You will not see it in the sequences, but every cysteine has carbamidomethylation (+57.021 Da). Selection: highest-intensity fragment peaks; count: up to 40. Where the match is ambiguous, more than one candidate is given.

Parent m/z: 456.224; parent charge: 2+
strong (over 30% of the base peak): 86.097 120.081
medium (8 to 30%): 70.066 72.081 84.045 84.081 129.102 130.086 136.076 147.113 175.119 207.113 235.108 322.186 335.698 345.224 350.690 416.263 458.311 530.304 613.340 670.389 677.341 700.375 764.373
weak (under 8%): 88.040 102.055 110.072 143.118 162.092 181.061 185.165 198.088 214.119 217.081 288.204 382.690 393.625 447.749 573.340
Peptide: FSM(+15.99)NAGLR (confidence 0.99)
PTMs: oxidation on M3 | Elemental formula: C38H62N12O12S | Bonds covered: 7 of 7 | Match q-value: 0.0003 | Organism: Segatella baroniae | Measured neutral mass: 910.433 Da
Peak labels:
86.097 → Imm-L/I
120.081 → Imm-F
175.119 → y1
207.113 → a2
235.108 → b2
288.204 → y2
345.224 → y3
350.690 → y7-64^2+
382.690 → y7^2+
416.263 → y4
530.304 → y5
613.340 → y6-64
677.341 → y6
700.375 → y7-64
764.373 → y7

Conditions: Organism(s): Segatella baroniae B14. Prevotella bryantii B14 was grown anaerobically with or without monensin (ethanol vehicle control) and sampled over 72 h for label-free proteomics. The design compares monensin-treated and control cultures across time points, with triplicate cultures. Sample conditions: strain: B14; material: cells; medium: M2-B. The peptides result from digestion with trypsin. Which instrument and fragmentation? Q Exactive HF and HCD.